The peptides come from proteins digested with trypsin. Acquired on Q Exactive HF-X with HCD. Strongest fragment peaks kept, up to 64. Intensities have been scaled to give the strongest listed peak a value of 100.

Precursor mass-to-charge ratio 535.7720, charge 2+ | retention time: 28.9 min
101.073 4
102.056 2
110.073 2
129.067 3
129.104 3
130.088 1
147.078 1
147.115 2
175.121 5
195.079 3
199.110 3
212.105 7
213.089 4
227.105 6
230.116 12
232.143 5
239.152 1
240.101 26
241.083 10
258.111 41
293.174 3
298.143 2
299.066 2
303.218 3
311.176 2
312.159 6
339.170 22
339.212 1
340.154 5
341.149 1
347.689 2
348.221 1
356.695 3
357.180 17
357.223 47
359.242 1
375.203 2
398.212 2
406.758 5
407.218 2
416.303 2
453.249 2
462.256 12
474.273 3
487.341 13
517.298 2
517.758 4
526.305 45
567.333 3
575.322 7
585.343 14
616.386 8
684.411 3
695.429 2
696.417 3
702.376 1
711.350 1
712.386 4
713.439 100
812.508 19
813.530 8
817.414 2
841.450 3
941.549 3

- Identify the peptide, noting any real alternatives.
  EQTHTVAER
Probability correct: 99%

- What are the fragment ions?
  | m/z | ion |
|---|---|
| 101.073 | imm(Q) |
| 102.056 | a1 |
| 110.073 | imm(H) |
| 175.121 | y1 |
| 230.116 | a2 |
| 240.101 | b2-H2O |
| 241.083 | b2-NH3 |
| 258.111 | b2 |
| 341.149 | b3-H2O |
| 347.689 | y6-H2O^2 |
| 356.695 | y6^2 |
| 375.203 | y3 |
| 398.212 | y7-H2O^2 |
| 407.218 | y7^2 |
| 474.273 | y4 |
| 575.322 | y5 |
| 712.386 | y6 |

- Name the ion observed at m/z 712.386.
  Peak at m/z 712.386, assigned y6: the last 6 residues (HTVAER), charge 1+.

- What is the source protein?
  Elongation factor 4 (lepA, A0ABS7V554, Leuconostoc gelidum), residues 35 to 43; the same sequence is also encoded elsewhere (other genes: 1).